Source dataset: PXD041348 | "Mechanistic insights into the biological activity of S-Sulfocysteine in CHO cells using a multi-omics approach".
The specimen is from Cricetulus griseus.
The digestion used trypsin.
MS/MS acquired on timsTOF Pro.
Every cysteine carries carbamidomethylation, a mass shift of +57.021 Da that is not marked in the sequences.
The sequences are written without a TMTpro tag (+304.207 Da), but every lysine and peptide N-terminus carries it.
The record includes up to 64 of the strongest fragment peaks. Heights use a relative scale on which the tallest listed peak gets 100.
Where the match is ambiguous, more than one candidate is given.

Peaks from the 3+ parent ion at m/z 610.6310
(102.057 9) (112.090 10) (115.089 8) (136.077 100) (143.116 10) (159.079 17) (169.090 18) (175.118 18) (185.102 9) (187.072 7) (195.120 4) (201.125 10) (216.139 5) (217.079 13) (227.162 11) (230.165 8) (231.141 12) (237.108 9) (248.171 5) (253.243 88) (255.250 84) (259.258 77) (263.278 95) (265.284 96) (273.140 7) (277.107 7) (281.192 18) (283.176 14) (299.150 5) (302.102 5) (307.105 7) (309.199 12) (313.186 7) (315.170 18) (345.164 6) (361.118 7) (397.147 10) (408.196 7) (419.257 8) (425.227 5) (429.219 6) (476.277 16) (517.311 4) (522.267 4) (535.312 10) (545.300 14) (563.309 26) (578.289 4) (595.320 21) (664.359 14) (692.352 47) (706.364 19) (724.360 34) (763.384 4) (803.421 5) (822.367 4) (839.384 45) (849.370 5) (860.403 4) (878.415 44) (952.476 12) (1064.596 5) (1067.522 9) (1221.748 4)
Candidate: NGSEADIDEGLYSR
Reliability: very high, 99%
Runners-up: nothing close
Molecular formula: C70[13C]7H121N19[15N]2O30 | Calculated monoisotopic mass: 1828.8764 Da | Precursor mass error: -2.8 ppm | Intensity explained: 35% | Backbone bonds with an ion: 10 of 13 | Species: Cricetulus griseus | Order not fixed by the main ion series: G10-S13
Fragment ions:
(102.057 9) [?] (112.090 10) [?] (115.089 8) [?] (136.077 100) [imm(Y)] (143.116 10) [?] (159.079 17) [?] (169.090 18) [?] (175.118 18) [y1] (185.102 9) [?] (187.072 7) [?] (195.120 4) [?] (201.125 10) [?] (216.139 5) [?] (217.079 13) [?] (227.162 11) [?] (230.165 8) [?] (231.141 12) [?] (237.108 9) [?] (248.171 5) [?] (253.243 88) [?] (255.250 84) [?] (259.258 77) [?] (263.278 95) [?] (265.284 96) [?] (273.140 7) [?] (277.107 7) [?] (281.192 18) [?] (283.176 14) [?] (299.150 5) [?] (302.102 5) [?] (307.105 7) [?] (309.199 12) [?] (313.186 7) [?] (315.170 18) [?] (345.164 6) [?] (361.118 7) [?] (397.147 10) [?] (408.196 7) [?] (419.257 8) [b1] (425.227 5) [?] (429.219 6) [?] (476.277 16) [b2] (517.311 4) [?] (522.267 4) [?] (535.312 10) [a3] (545.300 14) [b3-18] (563.309 26) [b3] (578.289 4) [y5-17] (595.320 21) [y5] (664.359 14) [a4] (692.352 47) [b4] (706.364 19) [?] (724.360 34) [y6] (763.384 4) [b5] (803.421 5) [?] (822.367 4) [y7-17] (839.384 45) [y7] (849.370 5) [?] (860.403 4) [b6-18] (878.415 44) [b6] (952.476 12) [y8] (1064.596 5) [?] (1067.522 9) [?] (1221.748 4) [?]